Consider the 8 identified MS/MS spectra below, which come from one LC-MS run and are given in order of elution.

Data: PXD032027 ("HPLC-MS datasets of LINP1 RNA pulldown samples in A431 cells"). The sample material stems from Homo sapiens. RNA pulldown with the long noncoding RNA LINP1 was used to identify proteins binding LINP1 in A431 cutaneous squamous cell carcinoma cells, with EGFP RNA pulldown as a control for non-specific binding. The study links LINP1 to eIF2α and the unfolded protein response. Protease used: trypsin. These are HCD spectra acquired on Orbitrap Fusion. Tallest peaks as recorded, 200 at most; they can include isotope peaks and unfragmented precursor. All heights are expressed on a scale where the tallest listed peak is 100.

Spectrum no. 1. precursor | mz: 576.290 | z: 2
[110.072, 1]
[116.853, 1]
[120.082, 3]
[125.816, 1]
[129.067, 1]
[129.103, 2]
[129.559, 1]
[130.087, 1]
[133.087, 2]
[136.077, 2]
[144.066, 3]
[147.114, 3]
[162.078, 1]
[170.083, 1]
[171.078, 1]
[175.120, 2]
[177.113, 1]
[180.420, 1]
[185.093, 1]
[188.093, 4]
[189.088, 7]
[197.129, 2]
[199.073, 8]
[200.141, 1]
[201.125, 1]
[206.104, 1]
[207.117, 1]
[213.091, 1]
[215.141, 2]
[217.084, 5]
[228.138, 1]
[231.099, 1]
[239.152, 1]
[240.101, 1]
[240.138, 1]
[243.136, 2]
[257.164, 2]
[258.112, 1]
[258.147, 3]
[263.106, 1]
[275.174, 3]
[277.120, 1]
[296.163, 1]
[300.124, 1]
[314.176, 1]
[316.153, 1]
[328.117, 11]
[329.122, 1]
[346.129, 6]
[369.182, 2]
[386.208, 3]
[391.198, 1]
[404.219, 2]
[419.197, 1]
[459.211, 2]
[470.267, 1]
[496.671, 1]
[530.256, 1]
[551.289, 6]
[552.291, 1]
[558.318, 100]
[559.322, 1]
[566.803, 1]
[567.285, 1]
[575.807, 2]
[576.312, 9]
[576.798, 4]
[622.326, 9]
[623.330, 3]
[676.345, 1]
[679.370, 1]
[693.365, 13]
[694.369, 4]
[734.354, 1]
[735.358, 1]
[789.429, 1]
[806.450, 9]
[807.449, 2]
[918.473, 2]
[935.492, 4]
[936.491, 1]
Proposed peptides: {"SEEIKMSEAK": 0.90}
Elemental formula: C47H82N12O19S
Share of listed intensity explained: 30%
Marked peaks: 147.114 [y1], 693.365 [y6], 806.450 [y7], 935.492 [y8], 217.084 [b2], 346.129 [b3], 459.211 [b4], 129.103 [y1-H2O], 130.087 [y1-NH3], 200.141 [y2-H2O], 201.125 [y2-NH3], 789.429 [y7-NH3], 918.473 [y8-NH3], 199.073 [b2-H2O], 328.117 [b3-H2O], 189.088 [a2], 567.285 [precursor-H2O^2], 329.122 [b3-H2O+i], 694.369 [y6+i], 807.449 [y7+i], 936.491 [y8+i]

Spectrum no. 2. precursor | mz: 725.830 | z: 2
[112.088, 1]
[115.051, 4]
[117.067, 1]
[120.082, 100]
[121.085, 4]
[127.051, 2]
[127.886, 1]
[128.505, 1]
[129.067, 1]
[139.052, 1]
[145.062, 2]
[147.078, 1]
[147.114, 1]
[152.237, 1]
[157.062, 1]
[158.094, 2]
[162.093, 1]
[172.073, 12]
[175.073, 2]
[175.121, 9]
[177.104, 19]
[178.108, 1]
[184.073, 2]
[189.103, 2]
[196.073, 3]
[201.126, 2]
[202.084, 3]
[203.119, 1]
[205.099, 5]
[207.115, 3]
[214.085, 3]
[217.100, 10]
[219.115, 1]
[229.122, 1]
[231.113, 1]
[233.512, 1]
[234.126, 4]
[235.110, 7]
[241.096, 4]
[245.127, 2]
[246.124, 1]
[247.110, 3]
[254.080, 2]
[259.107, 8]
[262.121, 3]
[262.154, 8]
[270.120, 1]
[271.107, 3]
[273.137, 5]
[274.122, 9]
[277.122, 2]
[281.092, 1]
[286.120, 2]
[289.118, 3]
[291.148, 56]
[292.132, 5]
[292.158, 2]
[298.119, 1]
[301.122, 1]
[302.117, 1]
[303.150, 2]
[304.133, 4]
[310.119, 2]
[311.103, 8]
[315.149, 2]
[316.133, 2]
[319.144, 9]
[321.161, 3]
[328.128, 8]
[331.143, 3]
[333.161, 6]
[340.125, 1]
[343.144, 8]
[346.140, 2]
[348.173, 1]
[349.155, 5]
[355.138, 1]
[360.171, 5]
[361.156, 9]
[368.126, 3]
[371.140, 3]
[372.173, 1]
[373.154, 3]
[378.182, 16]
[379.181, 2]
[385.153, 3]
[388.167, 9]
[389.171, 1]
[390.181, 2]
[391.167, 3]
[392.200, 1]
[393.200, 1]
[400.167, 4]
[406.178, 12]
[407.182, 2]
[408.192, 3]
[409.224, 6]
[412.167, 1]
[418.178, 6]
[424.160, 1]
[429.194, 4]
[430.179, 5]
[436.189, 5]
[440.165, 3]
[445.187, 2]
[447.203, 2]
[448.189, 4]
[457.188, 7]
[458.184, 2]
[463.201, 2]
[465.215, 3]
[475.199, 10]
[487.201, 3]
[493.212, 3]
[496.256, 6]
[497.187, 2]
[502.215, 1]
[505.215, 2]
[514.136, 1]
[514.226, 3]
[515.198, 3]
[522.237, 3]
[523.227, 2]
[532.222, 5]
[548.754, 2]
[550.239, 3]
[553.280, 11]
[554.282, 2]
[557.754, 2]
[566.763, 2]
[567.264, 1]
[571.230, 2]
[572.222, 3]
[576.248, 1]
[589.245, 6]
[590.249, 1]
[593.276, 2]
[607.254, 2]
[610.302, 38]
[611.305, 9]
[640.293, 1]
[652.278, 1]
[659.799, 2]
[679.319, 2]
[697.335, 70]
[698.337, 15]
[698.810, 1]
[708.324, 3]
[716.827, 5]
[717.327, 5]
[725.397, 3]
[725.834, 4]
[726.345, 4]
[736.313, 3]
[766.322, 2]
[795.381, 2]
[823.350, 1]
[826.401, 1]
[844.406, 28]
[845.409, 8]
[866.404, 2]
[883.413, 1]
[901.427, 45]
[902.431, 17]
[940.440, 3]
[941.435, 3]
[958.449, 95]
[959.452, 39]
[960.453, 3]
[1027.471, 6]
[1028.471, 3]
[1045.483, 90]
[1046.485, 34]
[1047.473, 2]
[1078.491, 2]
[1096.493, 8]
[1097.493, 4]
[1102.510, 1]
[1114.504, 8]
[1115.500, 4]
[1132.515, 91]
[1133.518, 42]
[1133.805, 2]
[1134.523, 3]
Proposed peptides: {"YAGHLEASADC[+71.0371]SR": 0.90}
Marked peaks: 175.121 [y1], 262.154 [y2], 235.110 [b2], 292.132 [b3], 429.194 [b4], 158.094 [y1-NH3], 245.127 [y2-NH3], 217.100 [b2-H2O], 274.122 [b3-H2O], 207.115 [a2], 716.827 [precursor-H2O^2], 725.834 [precursor^2], 112.088 [immonium R-NH3], 717.327 [precursor-H2O^2+i]

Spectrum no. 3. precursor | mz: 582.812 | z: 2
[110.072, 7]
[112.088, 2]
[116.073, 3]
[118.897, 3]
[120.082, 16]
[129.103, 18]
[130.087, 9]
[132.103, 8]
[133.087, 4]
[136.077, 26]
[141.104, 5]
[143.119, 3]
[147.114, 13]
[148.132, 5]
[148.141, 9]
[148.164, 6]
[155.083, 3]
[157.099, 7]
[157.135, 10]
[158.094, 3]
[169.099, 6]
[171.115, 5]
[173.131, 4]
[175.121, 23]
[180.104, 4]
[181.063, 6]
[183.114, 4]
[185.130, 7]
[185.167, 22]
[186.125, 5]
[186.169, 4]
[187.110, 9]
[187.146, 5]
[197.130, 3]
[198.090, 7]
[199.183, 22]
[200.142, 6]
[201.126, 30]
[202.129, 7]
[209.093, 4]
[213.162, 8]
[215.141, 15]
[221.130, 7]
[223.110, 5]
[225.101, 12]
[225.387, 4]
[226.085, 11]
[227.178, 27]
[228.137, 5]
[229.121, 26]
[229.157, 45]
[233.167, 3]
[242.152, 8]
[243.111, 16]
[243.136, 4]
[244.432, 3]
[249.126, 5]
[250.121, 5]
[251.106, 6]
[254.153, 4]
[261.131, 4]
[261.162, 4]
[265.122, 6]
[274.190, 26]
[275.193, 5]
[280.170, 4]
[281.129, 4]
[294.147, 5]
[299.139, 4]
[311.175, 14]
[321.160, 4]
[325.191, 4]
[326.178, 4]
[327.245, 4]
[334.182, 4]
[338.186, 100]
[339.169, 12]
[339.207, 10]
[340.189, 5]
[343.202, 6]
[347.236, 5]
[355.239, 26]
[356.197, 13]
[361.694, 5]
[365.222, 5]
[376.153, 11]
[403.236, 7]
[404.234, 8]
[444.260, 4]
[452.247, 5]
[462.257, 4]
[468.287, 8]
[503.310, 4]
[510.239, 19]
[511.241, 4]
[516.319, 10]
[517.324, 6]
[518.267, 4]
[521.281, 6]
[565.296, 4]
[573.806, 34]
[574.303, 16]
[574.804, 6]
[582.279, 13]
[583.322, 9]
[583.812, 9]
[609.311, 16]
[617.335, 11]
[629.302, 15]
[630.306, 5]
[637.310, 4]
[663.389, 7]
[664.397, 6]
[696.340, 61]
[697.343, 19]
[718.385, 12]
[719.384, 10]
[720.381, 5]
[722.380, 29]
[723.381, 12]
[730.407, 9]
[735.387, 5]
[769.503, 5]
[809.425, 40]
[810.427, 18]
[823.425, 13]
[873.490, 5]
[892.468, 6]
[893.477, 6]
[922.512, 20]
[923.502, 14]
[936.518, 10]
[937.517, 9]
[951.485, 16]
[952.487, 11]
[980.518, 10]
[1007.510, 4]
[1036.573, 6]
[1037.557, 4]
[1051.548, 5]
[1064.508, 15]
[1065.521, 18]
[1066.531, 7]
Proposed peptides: {"QNLLSVGDYR": 0.99}
Elemental formula: C50H81N15O17
Share of listed intensity explained: 32%
Marked peaks: 175.121 [y1], 338.186 [y2], 510.239 [y4], 609.311 [y5], 696.340 [y6], 809.425 [y7], 922.512 [y8], 243.111 [b2], 356.197 [b3], 158.094 [y1-NH3], 321.160 [y2-NH3], 225.101 [b2-H2O], 226.085 [b2-NH3], 339.169 [b3-NH3], 573.806 [precursor-H2O^2], 112.088 [immonium R-NH3], 136.077 [immonium Y], 511.241 [y4+i], 574.303 [precursor-H2O^2+i], 574.804 [precursor-H2O^2+2i], 697.343 [y6+i], 810.427 [y7+i]

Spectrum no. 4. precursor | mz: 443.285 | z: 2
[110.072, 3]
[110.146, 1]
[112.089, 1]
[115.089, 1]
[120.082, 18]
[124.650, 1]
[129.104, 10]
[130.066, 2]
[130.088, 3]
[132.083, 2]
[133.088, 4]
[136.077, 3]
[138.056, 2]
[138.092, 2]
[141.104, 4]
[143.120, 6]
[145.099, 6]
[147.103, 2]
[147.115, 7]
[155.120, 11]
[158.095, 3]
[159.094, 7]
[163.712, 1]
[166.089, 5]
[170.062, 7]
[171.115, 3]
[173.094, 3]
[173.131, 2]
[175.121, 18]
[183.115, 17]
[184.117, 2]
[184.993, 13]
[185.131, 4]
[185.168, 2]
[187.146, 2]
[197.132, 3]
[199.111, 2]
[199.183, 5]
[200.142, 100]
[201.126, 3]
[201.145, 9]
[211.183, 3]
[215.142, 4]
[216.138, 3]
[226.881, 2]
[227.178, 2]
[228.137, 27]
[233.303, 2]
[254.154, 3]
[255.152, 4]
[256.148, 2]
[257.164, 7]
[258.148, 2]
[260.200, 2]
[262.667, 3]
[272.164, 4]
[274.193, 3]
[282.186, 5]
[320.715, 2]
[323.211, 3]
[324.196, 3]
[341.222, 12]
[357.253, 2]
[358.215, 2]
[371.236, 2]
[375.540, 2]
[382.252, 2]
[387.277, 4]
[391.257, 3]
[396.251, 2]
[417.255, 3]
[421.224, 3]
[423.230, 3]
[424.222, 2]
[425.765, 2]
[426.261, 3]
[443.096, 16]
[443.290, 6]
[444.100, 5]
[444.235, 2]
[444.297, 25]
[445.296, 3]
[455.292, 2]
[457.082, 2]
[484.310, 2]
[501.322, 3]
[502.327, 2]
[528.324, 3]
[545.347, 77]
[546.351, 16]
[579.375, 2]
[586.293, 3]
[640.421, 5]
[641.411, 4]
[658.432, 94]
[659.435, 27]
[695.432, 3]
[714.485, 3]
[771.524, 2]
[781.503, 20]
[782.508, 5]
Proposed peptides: {"NLLTGLVR": 0.99}
Elemental formula: C39H72N12O11
Share of listed intensity explained: 59%
Marked peaks: 175.121 [y1], 274.193 [y2], 387.277 [y3], 545.347 [y5], 658.432 [y6], 771.524 [y7], 228.137 [b2], 341.222 [b3], 158.095 [y1-NH3], 257.164 [y2-NH3], 528.324 [y5-NH3], 640.421 [y6-H2O], 641.411 [y6-NH3], 320.715 [y6-H2O^2], 323.211 [b3-H2O], 324.196 [b3-NH3], 200.142 [a2], 143.120 [GL-CO internal], 171.115 [GL internal], 187.146 [LT-CO internal], 197.132 [LT-H2O internal], 199.183 [LL-CO internal], 215.142 [LT internal], 227.178 [LL internal], 254.154 [LTG-H2O internal], 272.164 [LTG internal], 371.236 [TGLV internal], 112.089 [immonium R-NH3], 201.145 [a2+i], 546.351 [y5+i], 659.435 [y6+i]

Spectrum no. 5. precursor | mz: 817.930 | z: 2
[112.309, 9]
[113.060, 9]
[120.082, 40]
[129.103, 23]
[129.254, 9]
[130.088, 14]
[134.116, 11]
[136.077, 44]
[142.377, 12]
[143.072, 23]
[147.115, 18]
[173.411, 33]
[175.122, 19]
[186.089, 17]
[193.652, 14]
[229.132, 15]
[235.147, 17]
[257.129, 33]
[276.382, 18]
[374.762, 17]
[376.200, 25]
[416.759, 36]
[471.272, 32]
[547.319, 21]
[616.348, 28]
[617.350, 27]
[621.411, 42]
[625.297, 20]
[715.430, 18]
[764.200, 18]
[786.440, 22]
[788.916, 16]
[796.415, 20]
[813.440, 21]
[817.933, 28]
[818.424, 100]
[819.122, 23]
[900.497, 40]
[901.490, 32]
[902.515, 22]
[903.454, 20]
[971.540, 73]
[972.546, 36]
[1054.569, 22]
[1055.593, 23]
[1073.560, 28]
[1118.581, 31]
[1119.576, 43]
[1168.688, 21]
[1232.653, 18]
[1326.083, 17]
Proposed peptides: {"AGGAFLM(+15.99)AGQVAEQLR": 0.90}
Elemental formula: C70H115N21O22S
Share of listed intensity explained: 29%
Marked peaks: 175.122 [y1], 616.348 [y5], 715.430 [y6], 900.497 [y8], 971.540 [y9], 1118.581 [y10], 186.089 [b3], 257.129 [b4], 229.132 [a4], 817.933 [precursor^2], 120.082 [immonium F], 972.546 [y9+i]

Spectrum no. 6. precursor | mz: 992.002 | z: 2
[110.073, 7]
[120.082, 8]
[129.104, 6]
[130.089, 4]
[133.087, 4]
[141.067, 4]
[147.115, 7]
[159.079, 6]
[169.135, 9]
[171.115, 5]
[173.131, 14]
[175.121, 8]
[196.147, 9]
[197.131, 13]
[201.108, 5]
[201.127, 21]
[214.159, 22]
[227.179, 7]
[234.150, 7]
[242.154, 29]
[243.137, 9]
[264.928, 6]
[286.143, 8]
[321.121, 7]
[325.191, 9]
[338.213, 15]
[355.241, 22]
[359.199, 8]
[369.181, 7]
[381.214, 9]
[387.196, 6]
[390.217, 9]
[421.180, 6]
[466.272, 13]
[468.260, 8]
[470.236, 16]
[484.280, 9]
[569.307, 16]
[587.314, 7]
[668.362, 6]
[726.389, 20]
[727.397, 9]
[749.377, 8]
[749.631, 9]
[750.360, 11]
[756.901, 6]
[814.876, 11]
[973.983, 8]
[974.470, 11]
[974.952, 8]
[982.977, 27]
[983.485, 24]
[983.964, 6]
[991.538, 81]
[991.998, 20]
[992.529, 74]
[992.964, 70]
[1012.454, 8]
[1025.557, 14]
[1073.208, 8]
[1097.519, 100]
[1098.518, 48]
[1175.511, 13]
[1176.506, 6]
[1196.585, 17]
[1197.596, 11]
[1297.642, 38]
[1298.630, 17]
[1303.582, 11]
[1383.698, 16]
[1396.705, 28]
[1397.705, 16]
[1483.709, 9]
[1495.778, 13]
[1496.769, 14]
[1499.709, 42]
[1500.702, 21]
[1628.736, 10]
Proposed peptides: {"QLIEPVQYDEQGMAFSK": 0.90}
Elemental formula: C88H135N21O29S
Share of listed intensity explained: 29%
Marked peaks: 147.115 [y1], 234.150 [y2], 381.214 [y3], 1012.454 [y9], 1175.511 [y10], 1303.582 [y11], 1499.709 [y13], 750.360 [y13^2], 1628.736 [y14], 814.876 [y14^2], 242.154 [b2], 355.241 [b3], 484.280 [b4], 129.104 [y1-H2O], 130.089 [y1-NH3], 338.213 [b3-NH3], 466.272 [b4-H2O], 214.159 [a2], 982.977 [precursor-H2O^2], 991.998 [precursor^2], 325.191 [PVQ internal], 120.082 [immonium F], 983.485 [precursor-H2O^2+i], 1176.506 [y10+i], 1500.702 [y13+i]

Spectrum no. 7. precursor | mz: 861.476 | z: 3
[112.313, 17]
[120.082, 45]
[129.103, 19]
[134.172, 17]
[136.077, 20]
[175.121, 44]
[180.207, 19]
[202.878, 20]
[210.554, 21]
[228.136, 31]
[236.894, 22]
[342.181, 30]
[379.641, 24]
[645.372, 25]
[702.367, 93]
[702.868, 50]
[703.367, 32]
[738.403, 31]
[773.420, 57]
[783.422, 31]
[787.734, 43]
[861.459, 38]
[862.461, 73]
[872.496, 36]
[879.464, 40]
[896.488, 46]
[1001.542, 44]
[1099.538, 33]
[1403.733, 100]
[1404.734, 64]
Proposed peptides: {"INNVIDNLIVAPGTFEVQIEEVR": 0.90}
Elemental formula: C115H188N30O37
Share of listed intensity explained: 63%
Marked peaks: 175.121 [y1], 645.372 [y5], 773.420 [y6], 872.496 [y7], 1001.542 [y8], 1403.733 [y12], 702.367 [y12^2], 228.136 [b2], 342.181 [b3], 896.488 [b8], 879.464 [b8-NH3], 120.082 [immonium F], 702.868 [y12^2+i], 703.367 [y12^2+2i], 1404.734 [y12+i]

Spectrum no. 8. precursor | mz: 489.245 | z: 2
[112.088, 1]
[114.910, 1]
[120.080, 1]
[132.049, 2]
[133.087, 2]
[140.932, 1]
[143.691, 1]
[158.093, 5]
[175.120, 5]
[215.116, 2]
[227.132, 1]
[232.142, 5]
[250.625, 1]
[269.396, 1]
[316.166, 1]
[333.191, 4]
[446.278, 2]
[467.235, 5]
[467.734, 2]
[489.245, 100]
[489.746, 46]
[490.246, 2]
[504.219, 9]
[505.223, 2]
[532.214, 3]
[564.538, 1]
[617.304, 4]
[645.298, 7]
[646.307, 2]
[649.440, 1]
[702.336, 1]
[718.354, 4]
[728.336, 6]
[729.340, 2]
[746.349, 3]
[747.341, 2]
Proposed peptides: {"IC[+71.0371]DEITGR": 0.90}
Marked peaks: 175.120 [y1], 232.142 [y2], 333.191 [y3], 446.278 [y4], 532.214 [b4], 645.298 [b5], 746.349 [b6], 158.093 [y1-NH3], 215.116 [y2-NH3], 316.166 [y3-NH3], 728.336 [b6-H2O], 504.219 [a4], 617.304 [a5], 718.354 [a6], 489.245 [precursor^2], 112.088 [immonium R-NH3], 489.746 [precursor^2+i], 490.246 [precursor^2+2i], 505.223 [a4+i], 646.307 [b5+i], 729.340 [b6-H2O+i]